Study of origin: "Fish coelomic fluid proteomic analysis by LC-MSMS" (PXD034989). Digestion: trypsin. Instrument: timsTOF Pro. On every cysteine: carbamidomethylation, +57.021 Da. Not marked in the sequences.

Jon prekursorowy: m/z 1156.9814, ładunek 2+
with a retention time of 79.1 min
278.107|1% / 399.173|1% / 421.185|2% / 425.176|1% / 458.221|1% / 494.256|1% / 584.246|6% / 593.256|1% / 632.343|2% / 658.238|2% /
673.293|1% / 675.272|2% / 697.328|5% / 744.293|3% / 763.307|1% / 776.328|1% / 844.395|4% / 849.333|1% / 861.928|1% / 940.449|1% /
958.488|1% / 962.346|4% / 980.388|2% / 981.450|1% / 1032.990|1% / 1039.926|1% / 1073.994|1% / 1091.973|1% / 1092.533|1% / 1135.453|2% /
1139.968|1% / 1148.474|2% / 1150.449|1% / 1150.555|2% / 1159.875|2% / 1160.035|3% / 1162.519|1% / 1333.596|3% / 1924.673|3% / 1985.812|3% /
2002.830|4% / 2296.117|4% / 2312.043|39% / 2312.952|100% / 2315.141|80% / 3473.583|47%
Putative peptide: YFYNSSSMSCELFIYGGCK (highly likely)
Calculated monoisotopic mass: 2311.9588 Da | Explained intensity: 40% | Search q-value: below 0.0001 | Neutral mass: 2311.948 Da | Residues the ladder does not order: Y1-F2, Y3-S5, S9-L12, G16-K19
Identified fragments: y4+ = 421.185, y5+ = 584.246, y6+ = 697.328, y7+ = 844.395, y11+ = 1333.596, y13++ = 776.328, y17+ = 2002.830, b5+ = 675.272, b7+ = 849.333, b8+ = 980.388, y8-NH3+ = 940.449, y17-NH3+ = 1985.812, b5-NH3+ = 658.238, b6-H2O+ = 744.293, p-NH3++ = 1148.474, p+ = 2312.952